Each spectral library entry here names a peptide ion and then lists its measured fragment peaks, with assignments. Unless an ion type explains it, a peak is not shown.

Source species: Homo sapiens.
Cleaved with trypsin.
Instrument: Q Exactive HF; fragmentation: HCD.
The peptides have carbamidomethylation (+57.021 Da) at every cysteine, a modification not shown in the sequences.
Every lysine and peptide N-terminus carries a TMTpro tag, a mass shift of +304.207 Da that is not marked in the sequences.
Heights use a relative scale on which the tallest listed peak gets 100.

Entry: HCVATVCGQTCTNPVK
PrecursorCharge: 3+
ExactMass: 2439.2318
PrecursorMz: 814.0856
mass: [647.441, 451.320, 428.227, 772.408, 873.457, 550.389, 701.374, 442.274, 972.527, 954.516, 761.485, 855.447, 602.304, 386.708, 437.232, 346.118, 351.190, 301.656, 862.534, 262.086, 324.224, 477.762, 1132.559, 305.214, 659.320, 673.378, 944.533, 1022.560, 447.165, 1317.642, 700.842, 414.278, 260.106, 1189.576, 218.059, 186.087, 212.103, 629.433, 709.850, 566.781, 744.458, 101.071, 376.129, 1123.608, 287.134]
RelativeIntensity: [100, 65, 42, 22, 19, 19, 19, 19, 19, 17, 17, 16, 16, 13, 12, 11, 10, 10, 9, 7, 7, 7, 7, 7, 5, 5, 5, 5, 5, 5, 4, 4, 4, 4, 4, 4, 4, 3, 3, 3, 3, 3, 3, 3, 3]
annotation: ["y3", "y1", "b5-H2O++", "b4", "b5", "y2", "b3", "b1", "b6", "b6-H2O", "y4", "b5-H2O", "b2", "b4++", "b5++", "internal-CGQ", "b3++", "b2++", "y5", "internal-TC", "y3++", "b6-H2O++", "b7", "whole tag", "b9++", "a3", "a6", "y6", "internal-CGQT", "b9", "b10-H2O++", "a1", "internal-CV", "b8", "internal-CG", "internal-GQ", "internal-NP", "y3-H2O", "b10++", "b7++", "y4-NH3", "imm Q", "internal-CTN", "y7", "internal-GQT"]
Match probability: 99%